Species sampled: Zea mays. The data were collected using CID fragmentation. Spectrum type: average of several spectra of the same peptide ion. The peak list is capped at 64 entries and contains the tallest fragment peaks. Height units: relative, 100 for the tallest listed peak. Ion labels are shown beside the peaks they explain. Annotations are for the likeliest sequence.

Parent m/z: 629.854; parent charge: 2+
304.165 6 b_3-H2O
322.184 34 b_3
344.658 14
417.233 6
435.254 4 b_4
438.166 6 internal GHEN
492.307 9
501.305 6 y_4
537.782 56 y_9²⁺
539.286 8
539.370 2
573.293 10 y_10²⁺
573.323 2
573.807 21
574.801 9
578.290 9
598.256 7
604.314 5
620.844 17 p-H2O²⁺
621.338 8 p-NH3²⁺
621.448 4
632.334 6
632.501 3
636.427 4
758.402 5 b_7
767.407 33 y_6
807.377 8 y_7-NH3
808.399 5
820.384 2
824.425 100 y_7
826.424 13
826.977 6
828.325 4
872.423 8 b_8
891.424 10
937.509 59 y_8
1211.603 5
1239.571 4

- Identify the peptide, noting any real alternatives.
  LAHIGHENLVR (prob. 0.99)